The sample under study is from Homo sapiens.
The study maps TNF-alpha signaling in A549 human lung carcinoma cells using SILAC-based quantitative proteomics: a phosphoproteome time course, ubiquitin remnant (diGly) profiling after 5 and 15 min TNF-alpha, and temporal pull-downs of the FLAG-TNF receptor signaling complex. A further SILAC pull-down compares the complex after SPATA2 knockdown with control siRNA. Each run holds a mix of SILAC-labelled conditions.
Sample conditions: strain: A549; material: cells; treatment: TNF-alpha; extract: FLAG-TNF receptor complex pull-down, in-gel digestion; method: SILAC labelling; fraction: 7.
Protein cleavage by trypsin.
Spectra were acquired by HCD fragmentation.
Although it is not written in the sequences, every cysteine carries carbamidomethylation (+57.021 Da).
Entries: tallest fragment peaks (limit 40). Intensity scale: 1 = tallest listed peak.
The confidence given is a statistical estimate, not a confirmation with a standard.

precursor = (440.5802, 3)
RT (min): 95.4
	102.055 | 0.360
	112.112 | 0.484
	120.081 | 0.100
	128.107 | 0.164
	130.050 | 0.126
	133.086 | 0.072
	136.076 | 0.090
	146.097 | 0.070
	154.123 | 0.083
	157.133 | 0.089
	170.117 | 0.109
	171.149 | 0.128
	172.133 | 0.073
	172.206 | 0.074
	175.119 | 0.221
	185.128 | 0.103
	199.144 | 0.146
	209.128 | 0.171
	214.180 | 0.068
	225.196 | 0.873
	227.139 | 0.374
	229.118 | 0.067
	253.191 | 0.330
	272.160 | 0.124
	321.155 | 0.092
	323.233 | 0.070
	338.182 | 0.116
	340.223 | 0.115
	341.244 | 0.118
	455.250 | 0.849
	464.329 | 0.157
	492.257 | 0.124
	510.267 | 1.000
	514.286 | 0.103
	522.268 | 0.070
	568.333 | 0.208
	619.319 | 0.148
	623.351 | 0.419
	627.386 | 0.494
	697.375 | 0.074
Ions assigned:
  175.119 y1
  338.182 y2
  510.267 y4
  623.351 y5
  227.139 b2
  340.223 b3
  455.250 b4
  568.333 b5
  697.375 b6
  321.155 y2-NH3
  492.257 y4-H2O
  209.128 b2-H2O
  128.107 a1
  199.144 a2
  157.133 internal AL-CO
  185.128 internal AL
  229.118 internal LD
  102.055 Imm-E
  136.076 Imm-Y
Candidate peptides:
  [Acetyl]-LALDLEIATYR (confidence 50%)
  [Acetyl]-LALDIEIATYR (confidence 50%)
These differ only by I and L, which have the same mass.